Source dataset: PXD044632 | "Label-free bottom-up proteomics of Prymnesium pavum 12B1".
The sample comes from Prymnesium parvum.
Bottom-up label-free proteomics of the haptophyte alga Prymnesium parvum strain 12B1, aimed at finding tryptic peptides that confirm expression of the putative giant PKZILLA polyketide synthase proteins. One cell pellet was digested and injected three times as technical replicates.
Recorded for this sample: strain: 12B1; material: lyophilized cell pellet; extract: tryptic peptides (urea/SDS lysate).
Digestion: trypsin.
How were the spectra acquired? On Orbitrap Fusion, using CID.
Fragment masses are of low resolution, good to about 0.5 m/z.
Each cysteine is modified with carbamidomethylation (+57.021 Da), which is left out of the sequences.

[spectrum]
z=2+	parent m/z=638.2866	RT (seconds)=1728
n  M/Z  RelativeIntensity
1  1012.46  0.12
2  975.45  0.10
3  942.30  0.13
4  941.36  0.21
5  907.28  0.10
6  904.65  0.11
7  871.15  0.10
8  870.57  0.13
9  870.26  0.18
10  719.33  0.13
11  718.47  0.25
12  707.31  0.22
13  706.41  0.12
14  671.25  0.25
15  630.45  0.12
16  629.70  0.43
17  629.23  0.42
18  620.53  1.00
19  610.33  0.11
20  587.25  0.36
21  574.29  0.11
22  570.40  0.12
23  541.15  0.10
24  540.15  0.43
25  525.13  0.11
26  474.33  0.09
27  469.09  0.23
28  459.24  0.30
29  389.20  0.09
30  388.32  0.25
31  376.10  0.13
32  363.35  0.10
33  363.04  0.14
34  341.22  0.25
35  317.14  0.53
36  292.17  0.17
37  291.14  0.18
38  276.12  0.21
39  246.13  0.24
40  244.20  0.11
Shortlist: {"EQNDAMQAAAAR": "almost certain"}
Molecular formula: C49H82N18O20S; Monoisotopic mass: 1274.5673 Da; Error: -6.8 ppm; Intensity explained: 47%; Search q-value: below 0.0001; Protein match: beta-glucosidase (AB1Y20_003841, A0AB34J8F0); Protein positions: 104-115; Residues whose order the peaks leave open: E1-A5, A11-R12
Peak labels: 317.14 [y3] | 540.15 [b5-18] | 629.23 [precursor-18(2+)] | 587.25 [y6] | 459.24 [y5] | 671.25 [b6-18] | 718.47 [y7] | 388.32 [y4] | 246.13 [y2] | 469.09 [b4-18] | 941.36 [b9-18] | 870.26 [b8-18] | 719.33 [y7 isotope] | 1012.46 [b10-18] | 389.20 [y4 isotope]